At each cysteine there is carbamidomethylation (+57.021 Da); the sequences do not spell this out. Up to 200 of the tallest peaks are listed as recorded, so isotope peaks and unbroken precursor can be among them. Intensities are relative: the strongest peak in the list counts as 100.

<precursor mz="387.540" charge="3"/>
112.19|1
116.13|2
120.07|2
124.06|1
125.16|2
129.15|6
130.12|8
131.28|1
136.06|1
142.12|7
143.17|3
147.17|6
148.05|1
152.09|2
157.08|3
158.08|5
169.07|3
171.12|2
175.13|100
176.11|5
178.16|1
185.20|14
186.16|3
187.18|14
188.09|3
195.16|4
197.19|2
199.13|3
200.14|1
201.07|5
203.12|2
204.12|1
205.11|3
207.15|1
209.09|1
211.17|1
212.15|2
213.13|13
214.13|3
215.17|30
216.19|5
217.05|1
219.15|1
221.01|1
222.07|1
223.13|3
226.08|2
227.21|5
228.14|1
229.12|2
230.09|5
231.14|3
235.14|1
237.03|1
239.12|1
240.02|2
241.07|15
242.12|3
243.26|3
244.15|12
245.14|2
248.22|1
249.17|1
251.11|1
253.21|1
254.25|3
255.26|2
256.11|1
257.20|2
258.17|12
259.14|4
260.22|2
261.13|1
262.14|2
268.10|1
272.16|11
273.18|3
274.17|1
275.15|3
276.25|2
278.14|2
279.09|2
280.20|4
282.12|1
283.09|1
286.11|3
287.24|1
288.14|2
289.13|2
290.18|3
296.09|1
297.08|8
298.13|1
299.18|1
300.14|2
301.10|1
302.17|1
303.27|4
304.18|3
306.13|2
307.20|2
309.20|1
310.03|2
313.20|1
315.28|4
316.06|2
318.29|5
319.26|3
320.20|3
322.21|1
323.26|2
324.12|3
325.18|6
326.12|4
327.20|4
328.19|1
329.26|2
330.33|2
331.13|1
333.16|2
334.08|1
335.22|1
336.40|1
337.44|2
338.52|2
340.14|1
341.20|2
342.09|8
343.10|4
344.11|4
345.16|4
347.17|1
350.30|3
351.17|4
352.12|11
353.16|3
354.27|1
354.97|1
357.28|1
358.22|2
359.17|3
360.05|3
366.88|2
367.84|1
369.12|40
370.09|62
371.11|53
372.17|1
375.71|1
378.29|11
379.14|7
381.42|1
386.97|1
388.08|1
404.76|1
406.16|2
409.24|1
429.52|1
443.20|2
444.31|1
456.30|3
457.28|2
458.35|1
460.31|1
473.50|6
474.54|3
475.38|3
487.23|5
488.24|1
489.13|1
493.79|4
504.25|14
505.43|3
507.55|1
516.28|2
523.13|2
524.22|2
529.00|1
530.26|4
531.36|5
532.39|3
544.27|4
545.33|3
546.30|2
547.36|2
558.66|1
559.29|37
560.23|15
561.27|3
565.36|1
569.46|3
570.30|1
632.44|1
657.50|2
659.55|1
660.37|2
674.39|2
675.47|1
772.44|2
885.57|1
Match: (fo)-ALHHGIDLEK
Confidence: probable, 85%
Other possibilities: other [outside chance, 15%]
PTMs: formylation on the N-terminus | Monoisotopic mass: 1159.5986 Da | Share of listed intensity explained: 9% | Cleavages seen: 7 of 9 | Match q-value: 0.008 | Protein's organism: Homo sapiens | Observed mass: 1159.598 Da | Residues the ladder does not order: A1-L2, L8-E9
Fragment matches: 185.20 a2, 504.25 y4, 213.13 b2, 244.15 b4^2+, 258.17 y2-18 or b7^3+, 147.17 y1, 544.27 b5, 505.43 y4 isotope, 350.30 b3, 772.44 b7

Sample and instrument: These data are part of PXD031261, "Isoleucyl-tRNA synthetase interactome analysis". Derived from Homo sapiens. Conditions of this sample: strain: HEK293T; material: cells; extract: anti-Flag affinity purification eluate, in-gel tryptic digest. Enzyme: trypsin. The spectra come from Orbitrap Fusion Lumos, and fragmentation was by CID. MS2 resolution: low (0.5 m/z tolerance).